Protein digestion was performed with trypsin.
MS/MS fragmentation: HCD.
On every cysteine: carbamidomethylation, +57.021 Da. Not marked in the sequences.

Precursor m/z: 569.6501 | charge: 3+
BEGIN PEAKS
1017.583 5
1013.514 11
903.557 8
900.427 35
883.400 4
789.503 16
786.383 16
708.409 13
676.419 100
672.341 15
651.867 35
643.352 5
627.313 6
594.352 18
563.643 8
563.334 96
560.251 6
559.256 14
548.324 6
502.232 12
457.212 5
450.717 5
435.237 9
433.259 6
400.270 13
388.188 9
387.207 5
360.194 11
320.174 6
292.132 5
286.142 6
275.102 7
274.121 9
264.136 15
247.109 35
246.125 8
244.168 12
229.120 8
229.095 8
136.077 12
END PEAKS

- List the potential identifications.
  QYIDGLNNLIYRPK (confident)

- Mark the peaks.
  imm. Y at 136.077; NN internal at 229.095; ID internal at 229.120; y2 at 244.168; a2 at 264.136; b2-H2O at 274.121; b2-NH3 at 275.102; IDG internal at 286.142; b2 at 292.132; YR internal at 320.174; b3-H2O at 387.207; b3-NH3 at 388.188; y3 at 400.270; IYR internal at 433.259; b4-H2O at 502.232; b5-H2O at 559.256; y4 at 563.334; precursor-H2O+++ at 563.643; y10++ at 594.352; y11-NH3++ at 643.352; y11++ at 651.867; b6-H2O at 672.341; y5 at 676.419; y12++ at 708.409; b7-H2O at 786.383; y6 at 789.503; b8-H2O at 900.427; b9-H2O at 1013.514; y8 at 1017.583

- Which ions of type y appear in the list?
  y2, y3, y4, y5, y6, y8, y10, y11 and y12.